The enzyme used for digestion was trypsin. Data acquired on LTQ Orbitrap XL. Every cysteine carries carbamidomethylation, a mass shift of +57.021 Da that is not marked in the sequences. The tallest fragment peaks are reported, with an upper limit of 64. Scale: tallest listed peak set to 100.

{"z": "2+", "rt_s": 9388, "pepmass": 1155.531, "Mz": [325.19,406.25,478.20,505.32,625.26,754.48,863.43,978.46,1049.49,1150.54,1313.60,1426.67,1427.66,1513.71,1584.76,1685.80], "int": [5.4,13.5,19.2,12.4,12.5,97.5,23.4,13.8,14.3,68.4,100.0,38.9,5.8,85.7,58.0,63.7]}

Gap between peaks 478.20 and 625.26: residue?
gap=147.06; residue=phenylalanine (F); residue mass=147.07

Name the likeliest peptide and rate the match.
FTDNFTASLYTADNEDVMKK (high, 99%)

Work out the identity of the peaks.
y3 = 406.25, b4 = 478.20, y4 = 505.32, b5 = 625.26, y7 = 863.43, y8 = 978.46, y9 = 1049.49, y10 = 1150.54, y11 = 1313.60, y12 = 1426.67, y13 = 1513.71, y14 = 1584.76, y15 = 1685.80

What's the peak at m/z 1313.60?
m/z: 1313.60 | Ion: y11 | Description: the last 11 residues (YTADNEDVMKK), charge 1+

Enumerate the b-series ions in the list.
b4 and b5.

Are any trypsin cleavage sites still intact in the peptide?
1 altogether: after K19.

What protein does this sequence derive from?
Outer-membrane porin D (oprQ, Q88R66), residues 211 to 230.